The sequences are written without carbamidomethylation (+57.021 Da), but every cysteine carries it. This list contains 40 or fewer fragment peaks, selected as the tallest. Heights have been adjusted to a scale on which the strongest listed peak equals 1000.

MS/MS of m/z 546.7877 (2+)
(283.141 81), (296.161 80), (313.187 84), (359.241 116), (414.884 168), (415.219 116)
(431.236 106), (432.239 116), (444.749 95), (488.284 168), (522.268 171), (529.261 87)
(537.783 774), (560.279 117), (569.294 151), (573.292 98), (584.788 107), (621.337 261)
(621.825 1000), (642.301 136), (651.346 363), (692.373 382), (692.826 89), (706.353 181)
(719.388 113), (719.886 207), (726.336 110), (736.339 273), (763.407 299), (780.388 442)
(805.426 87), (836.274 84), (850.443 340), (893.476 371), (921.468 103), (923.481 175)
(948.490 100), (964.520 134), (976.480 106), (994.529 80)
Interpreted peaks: b3-NH3 (296.16), b3 (313.19), y3 (359.24), y4 (488.28), precursor-H2O^2 (537.78), y5 (651.35), y6 (780.39), y7 (893.48), y8 (964.52)
Match: QAIEYEIAR
Reliability: 0.99
Competing matches: none
Calculated monoisotopic mass: 1091.5611 Da | Error: -0.3 ppm | Matched intensity: 31% | Protein: Aspartyl/glutamyl-tRNA(Asn/Gln) amidotransferase subunit B (gatB, Q1DCA2) | Protein positions: 227-235

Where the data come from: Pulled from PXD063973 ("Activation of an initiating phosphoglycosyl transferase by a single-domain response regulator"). organism=Myxococcus xanthus DK 1622. Protease for the digest: trypsin. The fragmentation method was HCD, and the measurements were made on Orbitrap Exploris 480.